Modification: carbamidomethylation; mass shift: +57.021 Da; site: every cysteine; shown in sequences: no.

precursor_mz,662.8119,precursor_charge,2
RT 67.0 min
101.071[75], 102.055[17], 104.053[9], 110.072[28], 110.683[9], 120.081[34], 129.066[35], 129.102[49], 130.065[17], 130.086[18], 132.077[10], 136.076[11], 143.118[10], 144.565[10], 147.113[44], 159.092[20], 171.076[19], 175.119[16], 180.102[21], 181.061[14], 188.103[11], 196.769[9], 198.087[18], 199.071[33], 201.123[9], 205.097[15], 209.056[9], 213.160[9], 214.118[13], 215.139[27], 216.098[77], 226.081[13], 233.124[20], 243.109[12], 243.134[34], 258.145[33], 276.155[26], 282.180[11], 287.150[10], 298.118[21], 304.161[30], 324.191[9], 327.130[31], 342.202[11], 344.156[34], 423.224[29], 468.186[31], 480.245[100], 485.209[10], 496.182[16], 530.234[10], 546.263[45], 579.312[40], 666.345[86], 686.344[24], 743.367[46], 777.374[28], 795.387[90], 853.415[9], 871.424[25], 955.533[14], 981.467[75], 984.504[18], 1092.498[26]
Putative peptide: TNQWESVGFEK
Est. probability: 99%
Molecular formula: C59H85N15O20 | Intensity explained: 63% | Taxon: Dicentrarchus labrax | Order taken from the database: T1-N2
Ion assignments:
* 147.11 = y1
* 276.16 = y2
* 423.22 = y3
* 480.25 = y4
* 579.31 = y5
* 666.35 = y6
* 795.39 = y7
* 981.47 = y8
* 216.10 = b2
* 344.16 = b3
* 530.23 = b4
* 129.10 = y1-H2O
* 130.09 = y1-NH3
* 258.15 = y2-H2O
* 777.37 = y7-H2O
* 1092.50 = y9-NH3
* 546.26 = y9-H2O(2+)
* 198.09 = b2-H2O
* 199.07 = b2-NH3
* 327.13 = b3-NH3
* 188.10 = a2
* 205.10 = int. GF
* 243.11 = int. NQ
* 101.07 = imm(Q)
* 102.06 = imm(E)
* 120.08 = imm(F)
* 159.09 = imm(W)

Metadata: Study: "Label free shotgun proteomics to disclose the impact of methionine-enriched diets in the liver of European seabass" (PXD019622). The sample analysed here came from Dicentrarchus labrax. Conditions of this sample: material: liver; time: 85 days of feeding. Protease: trypsin. Acquired on Q Exactive.